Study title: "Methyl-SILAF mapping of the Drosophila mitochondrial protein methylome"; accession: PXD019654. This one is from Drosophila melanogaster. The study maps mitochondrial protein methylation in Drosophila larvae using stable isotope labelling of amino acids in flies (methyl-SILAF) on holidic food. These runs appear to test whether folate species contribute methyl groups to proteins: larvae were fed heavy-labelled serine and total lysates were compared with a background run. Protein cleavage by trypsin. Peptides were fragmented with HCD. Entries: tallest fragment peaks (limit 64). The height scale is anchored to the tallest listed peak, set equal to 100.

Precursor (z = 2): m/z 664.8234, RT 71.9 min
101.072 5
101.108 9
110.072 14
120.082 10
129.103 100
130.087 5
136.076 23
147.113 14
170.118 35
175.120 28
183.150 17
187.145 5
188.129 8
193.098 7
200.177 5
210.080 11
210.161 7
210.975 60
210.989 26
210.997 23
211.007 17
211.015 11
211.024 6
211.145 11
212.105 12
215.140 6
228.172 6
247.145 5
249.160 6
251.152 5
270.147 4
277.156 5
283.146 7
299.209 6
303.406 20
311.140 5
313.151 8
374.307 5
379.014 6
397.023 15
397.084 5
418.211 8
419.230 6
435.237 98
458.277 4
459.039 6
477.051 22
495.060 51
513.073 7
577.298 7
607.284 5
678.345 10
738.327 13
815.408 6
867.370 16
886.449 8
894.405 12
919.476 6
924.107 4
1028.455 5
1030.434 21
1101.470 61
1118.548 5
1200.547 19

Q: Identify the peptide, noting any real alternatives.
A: KVAYEMGDPYR 99%

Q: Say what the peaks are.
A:
a1+	101.108
Imm-Y	136.076
y1+	175.120
a2+	200.177
b2-H2O+	210.161
b2-NH3+	211.145
b2+	228.172
b3+	299.209
y3-NH3+	418.211
y3+	435.237
y5+	607.284
y6+	738.327
y7+	867.370
b8+	894.405
y8+	1030.434
y9+	1101.470
y10+	1200.547